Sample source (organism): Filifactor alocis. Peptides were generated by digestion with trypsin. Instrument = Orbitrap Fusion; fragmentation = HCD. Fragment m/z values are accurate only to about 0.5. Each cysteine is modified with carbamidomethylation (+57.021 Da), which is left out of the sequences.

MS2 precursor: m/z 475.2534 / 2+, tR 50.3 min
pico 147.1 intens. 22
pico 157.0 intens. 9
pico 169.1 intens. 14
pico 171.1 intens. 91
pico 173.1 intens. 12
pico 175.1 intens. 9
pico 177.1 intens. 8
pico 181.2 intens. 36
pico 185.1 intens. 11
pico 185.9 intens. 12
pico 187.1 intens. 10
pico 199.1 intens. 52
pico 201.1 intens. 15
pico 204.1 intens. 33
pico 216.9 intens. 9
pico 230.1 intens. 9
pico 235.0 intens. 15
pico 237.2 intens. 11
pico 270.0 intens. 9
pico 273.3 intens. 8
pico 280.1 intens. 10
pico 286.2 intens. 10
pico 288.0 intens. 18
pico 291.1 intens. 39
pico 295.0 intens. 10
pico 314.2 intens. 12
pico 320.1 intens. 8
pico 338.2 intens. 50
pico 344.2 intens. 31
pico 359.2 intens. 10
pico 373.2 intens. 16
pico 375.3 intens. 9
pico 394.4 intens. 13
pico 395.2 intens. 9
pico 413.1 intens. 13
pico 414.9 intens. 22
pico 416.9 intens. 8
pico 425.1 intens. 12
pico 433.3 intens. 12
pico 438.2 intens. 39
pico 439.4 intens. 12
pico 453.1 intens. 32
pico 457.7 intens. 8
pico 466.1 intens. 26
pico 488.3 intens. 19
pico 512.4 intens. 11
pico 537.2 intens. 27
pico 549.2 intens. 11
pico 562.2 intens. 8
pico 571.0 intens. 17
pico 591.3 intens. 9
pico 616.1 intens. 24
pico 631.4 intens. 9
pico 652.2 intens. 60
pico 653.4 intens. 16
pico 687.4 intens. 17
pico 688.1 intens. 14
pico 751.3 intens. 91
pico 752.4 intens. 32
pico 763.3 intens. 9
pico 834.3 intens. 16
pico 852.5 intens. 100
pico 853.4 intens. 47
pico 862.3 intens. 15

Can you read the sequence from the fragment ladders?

The precursor appears at m/z 475.2534 with charge 2+; its neutral mass is 948.492 Da.

Reading the y ions from the C-terminus, with water plus a proton (19.018) as the start:
y1 147.1: +128.1 = K/Q
y2 204.1: +57.0 = G
y3 291.1: +87.0 = S
y4 438.2: +147.1 = F
y5 537.2: +99.0 = V
y6 652.2: +115.0 = D
y7 751.3: +99.1 = V
y8 852.5: +101.2 = T
What remains between the final y ion and the whole peptide (MH+)? 97.0 = P

The b series is read from the N-terminus and starts from a proton (1.007):
b2 199.1: +198.1 = perhaps P + T, or V + V (order unknown)
b4 413.1: +214.0 = perhaps D + V, or L/I + T (order unknown)
b5 512.4: +99.3 = V

The peptide comes out as PTVDVFSGK, calculated mass 948.492 Da. The steps do not tell K from Q, so the letters chosen there are not shown by the ladders.

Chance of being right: 99%
Fragment ions: y1 at 147.1, y2 at 204.1, y3 at 291.1, y4 at 438.2, y5 at 537.2, y6 at 652.2, y7 at 751.3, y8 at 852.5, b2 at 199.1, b4 at 413.1, b5 at 512.4, b3-H2O at 280.1, b4-H2O at 395.2, a2 at 171.1, precursor-H2O++ at 466.1, y6 13C at 653.4, y7 13C at 752.4, y8 13C at 853.4